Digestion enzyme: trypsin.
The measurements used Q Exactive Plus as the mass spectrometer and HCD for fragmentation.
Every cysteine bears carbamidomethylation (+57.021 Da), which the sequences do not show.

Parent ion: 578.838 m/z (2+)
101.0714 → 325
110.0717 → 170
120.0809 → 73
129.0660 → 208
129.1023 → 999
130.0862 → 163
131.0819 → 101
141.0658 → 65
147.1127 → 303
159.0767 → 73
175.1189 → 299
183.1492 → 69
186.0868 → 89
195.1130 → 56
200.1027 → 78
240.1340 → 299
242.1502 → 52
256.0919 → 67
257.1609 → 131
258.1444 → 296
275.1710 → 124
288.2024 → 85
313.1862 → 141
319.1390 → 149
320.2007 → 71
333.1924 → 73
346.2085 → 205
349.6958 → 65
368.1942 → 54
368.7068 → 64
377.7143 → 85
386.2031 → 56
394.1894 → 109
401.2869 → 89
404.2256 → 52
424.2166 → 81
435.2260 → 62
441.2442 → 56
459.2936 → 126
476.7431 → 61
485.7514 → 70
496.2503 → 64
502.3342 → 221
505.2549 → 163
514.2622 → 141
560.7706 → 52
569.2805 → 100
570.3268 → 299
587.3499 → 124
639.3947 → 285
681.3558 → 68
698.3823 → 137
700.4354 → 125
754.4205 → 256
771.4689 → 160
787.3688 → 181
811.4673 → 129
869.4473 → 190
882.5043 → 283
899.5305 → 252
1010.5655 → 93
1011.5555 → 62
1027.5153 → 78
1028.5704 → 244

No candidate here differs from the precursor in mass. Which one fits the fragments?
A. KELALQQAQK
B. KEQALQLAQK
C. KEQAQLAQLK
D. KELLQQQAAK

Candidate B, KEQALQLAQK.

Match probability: 99%
Annotation: 147.1127 y1+; 275.1710 y2+; 346.2085 y3+; 459.2936 y4+; 587.3499 y5+; 700.4354 y6+; 771.4689 y7+; 899.5305 y8+; 1028.5704 y9+; 258.1444 b2+; 386.2031 b3+; 570.3268 b5+; 698.3823 b6+; 349.6958 b6++; 811.4673 b7+; 882.5043 b8+; 1010.5655 b9+; 129.1023 y1-H2O+; 130.0862 y1-NH3+; 257.1609 y2-H2O+; 1011.5555 y9-NH3+; 240.1340 b2-H2O+; 368.1942 b3-H2O+; 681.3558 b6-NH3+; 313.1862 internal QAL; 441.2442 internal QALQ; 101.0714 imm(Q)
Probably mixed in: GAGTDDHTLIR (2+, m/z 578.29): 129.0660 b2+; 175.1189 y1+; 186.0868 b3+; 288.2024 y2+; 401.2869 y3+; 502.3342 y4+; 639.3947 y5+; 754.4205 y6+; 869.4473 y7+; 1027.5153 y9+